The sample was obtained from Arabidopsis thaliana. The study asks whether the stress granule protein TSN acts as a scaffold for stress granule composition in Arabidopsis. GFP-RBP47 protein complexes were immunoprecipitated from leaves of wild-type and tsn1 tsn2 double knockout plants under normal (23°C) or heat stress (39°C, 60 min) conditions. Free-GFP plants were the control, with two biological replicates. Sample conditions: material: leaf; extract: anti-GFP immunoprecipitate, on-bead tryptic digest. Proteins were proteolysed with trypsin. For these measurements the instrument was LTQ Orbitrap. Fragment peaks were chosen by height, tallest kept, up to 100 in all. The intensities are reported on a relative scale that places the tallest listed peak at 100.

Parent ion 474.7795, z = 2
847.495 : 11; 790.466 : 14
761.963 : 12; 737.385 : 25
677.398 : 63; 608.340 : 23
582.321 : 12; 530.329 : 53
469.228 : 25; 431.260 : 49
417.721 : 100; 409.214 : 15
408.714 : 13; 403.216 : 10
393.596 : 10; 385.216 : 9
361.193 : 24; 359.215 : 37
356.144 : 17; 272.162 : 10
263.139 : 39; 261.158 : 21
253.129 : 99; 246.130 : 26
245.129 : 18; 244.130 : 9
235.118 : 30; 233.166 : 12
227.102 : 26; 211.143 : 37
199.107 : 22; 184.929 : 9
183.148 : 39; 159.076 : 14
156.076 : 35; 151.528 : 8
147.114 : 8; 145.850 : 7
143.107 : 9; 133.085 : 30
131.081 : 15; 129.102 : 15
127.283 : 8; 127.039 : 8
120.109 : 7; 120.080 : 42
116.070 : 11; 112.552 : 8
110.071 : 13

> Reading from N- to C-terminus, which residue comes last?
The residue is lysine (K).

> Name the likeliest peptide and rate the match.
TGLFVGLNK, near certain, 99%

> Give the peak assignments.
147.114,y1
261.158,y2
431.260,y4
530.329,y5
677.398,y6
847.495,y8
159.076,b2
272.162,b3
129.102,y1-H2O
244.130,y2-NH3
131.081,a2
120.080,imm(F)

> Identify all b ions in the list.
b2 and b3.

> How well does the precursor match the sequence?
m/z (calc) = 474.7793; error = +0.5 ppm.

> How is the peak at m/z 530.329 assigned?
That peak, m/z 530.329, is y5: the last 5 residues (VGLNK), charge 1+.